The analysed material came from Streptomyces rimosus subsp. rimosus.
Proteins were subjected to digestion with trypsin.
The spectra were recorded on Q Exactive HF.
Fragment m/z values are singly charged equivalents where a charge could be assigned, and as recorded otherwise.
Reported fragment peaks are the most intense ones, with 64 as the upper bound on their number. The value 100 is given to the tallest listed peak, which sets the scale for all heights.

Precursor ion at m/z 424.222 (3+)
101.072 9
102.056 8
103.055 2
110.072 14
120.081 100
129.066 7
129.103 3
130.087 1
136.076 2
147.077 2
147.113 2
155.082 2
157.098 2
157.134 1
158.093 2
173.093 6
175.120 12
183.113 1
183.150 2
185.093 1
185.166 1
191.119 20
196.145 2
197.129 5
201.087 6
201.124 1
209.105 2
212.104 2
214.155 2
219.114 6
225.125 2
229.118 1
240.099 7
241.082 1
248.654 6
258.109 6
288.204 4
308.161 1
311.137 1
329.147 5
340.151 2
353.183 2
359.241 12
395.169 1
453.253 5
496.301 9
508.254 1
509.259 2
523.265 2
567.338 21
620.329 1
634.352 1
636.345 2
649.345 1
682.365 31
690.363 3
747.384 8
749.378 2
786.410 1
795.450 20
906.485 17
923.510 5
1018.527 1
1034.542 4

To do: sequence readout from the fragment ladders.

Precursor m/z 424.222 at 3+ works out to 1269.644 Da neutral mass.

The y series goes from the C-terminus, and its starting value is water plus a proton (19.018):
y1 175.120: +156.102 = R
y2 288.204: +113.084 = L/I
y3 359.241: +71.037 = A
y4 496.301: +137.060 = H
y5 567.338: +71.037 = A
y6 682.365: +115.027 = D
y7 795.450: +113.085 = L/I
y8 923.510: +128.060 = Q
Beyond the last y ion, up to the whole peptide (MH+): 347.14 = residues left unassigned

From these steps alone: <347.14>QLDAHALR. L = Leu or Ile.

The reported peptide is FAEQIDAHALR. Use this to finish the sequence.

FAE weighs 347.148, for the gap of 347.14.
Total: 1269.647 Da calculated, 1269.644 Da from the precursor.

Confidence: secure
Assigned peaks: 101.072 (imm. Q); 102.056 (imm. E); 110.072 (imm. H); 120.081 (imm. F); 158.093 (y(1)-NH3); 173.093 (internal AE-CO); 175.120 (y(1)); 191.119 (a(2)); 201.087 (internal AE); 201.124 (internal ID-CO); 209.105 (internal AH); 219.114 (b(2)); 229.118 (internal ID); 240.099 (internal EQ-H2O); 248.654 (y(4)(2+)); 258.109 (internal EQ); 288.204 (y(2)); 311.137 (internal AEQ-H2O); 329.147 (internal AEQ); 359.241 (y(3)); 395.169 (internal DAHA); 453.253 (y(8)-H2O(2+)); 496.301 (y(4)); 567.338 (y(5)); 682.365 (y(6)); 795.450 (y(7)); 906.485 (y(8)-NH3); 923.510 (y(8)); 1034.542 (y(9)-H2O)